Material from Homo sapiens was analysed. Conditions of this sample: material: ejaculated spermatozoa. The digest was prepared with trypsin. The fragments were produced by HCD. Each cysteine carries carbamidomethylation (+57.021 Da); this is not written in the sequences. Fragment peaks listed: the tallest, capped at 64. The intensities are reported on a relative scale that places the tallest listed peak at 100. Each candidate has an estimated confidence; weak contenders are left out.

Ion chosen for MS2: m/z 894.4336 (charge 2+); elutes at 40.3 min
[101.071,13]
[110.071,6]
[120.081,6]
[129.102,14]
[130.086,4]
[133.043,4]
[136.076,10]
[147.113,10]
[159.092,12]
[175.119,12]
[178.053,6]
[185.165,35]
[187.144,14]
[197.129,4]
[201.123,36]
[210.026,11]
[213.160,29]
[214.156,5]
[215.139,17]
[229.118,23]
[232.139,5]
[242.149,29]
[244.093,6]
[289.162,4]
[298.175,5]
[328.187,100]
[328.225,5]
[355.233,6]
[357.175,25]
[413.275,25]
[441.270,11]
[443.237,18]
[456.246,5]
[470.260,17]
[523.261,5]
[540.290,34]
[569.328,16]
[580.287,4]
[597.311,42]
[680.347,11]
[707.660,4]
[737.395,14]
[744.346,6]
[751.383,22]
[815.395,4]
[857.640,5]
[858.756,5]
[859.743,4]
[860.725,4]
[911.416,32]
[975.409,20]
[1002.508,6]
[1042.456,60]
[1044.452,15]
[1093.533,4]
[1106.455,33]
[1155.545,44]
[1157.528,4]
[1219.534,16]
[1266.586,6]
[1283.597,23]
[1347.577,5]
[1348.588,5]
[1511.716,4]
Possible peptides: {"LVDIQIMCAM(+15.99)GPPGGGR": 0.99}
Bonds covered: 13 of 16; From protein: Dynein axonemal heavy chain 7 (DNAH7, Q8WXX0); Location: 2083-2099; Observed mass: 1786.853 Da; Order taken from the database: L1-V2, C8-A9, P13-G14
Peak labels:
[101.071,13] immonium Q
[110.071,6] ?
[120.081,6] ?
[129.102,14] ?
[130.086,4] ?
[133.043,4] immonium C(cam)
[136.076,10] ?
[147.113,10] ?
[159.092,12] ?
[175.119,12] y1
[178.053,6] ?
[185.165,35] a2
[187.144,14] ?
[197.129,4] ?
[201.123,36] int(DI-CO)
[210.026,11] ?
[213.160,29] b2
[214.156,5] int(IQ-CO)
[215.139,17] ?
[229.118,23] int(DI)
[232.139,5] y2
[242.149,29] int(IQ)
[244.093,6] ?
[289.162,4] y3
[298.175,5] ?
[328.187,100] b3
[328.225,5] ?
[355.233,6] int(IQI)
[357.175,25] int(DIQ)
[413.275,25] a4
[441.270,11] b4
[443.237,18] y5
[456.246,5] int(VDIQ)
[470.260,17] int(DIQI)
[523.261,5] y6-NH3
[540.290,34] y6
[569.328,16] b5
[580.287,4] y7-NH3
[597.311,42] y7
[680.347,11] y8-CH4SO
[707.660,4] ?
[737.395,14] ?
[744.346,6] y8
[751.383,22] y9-CH4SO
[815.395,4] ?
[857.640,5] ?
[858.756,5] ?
[859.743,4] ?
[860.725,4] ?
[911.416,32] y10-CH4SO
[975.409,20] y10
[1002.508,6] ?
[1042.456,60] y11-CH4SO
[1044.452,15] ?
[1093.533,4] ?
[1106.455,33] y11
[1155.545,44] y12-CH4SO
[1157.528,4] ?
[1219.534,16] y12
[1266.586,6] ?
[1283.597,23] y13-CH4SO
[1347.577,5] ?
[1348.588,5] ?
[1511.716,4] y15-CH4SO